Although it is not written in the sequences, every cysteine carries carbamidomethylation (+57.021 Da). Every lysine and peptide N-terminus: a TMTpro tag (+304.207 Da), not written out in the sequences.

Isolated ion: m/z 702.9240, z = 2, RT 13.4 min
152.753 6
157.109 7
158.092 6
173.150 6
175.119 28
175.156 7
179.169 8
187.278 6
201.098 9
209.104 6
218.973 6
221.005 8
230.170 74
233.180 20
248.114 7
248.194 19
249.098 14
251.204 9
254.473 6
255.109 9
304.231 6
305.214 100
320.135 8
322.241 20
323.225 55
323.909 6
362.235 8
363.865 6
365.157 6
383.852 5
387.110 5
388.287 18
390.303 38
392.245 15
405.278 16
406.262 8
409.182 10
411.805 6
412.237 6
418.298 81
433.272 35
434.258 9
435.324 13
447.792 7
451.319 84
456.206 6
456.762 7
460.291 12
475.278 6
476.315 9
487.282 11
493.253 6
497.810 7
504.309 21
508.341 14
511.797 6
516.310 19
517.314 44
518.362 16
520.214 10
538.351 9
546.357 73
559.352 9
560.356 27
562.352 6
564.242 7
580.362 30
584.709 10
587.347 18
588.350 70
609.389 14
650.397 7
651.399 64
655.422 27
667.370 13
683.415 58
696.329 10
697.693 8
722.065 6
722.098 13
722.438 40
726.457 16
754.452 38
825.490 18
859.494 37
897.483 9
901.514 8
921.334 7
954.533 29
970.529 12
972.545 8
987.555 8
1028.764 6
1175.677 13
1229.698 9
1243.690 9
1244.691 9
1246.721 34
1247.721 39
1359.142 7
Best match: LQHAAEK
Reliability: 0.99
Modifications: only the fixed ones
Formula: C50[13C]14H107N13[15N]4O17
Bond coverage: 6 of 6
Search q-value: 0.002
Source protein: Adhesion G protein-coupled receptor B1 (Adgrb1, C0HL12)
Residues: 1496-1502
Organism: Rattus norvegicus
Measured neutral mass: 1403.833 Da
Order not fixed by the main ion series: none
Peak labels: tag ion = 305.214 | a1 = 390.303 | internal-HAAE = 409.182 | b1 = 418.298 | y1 = 451.319 | a2 = 518.362 | b2 = 546.357 | y2-H2O = 562.352 | y2 = 580.362 | y3 = 651.399 | a3 = 655.422 | b3 = 683.415 | y4 = 722.438 | a4 = 726.457 | b4 = 754.452 | b5 = 825.490 | y5 = 859.494 | b6 = 954.533 | y6-NH3 = 970.529 | y6 = 987.555

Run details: The sample material stems from Rattus norvegicus. Proteolysis: trypsin. Which instrument and fragmentation? Orbitrap Fusion and HCD.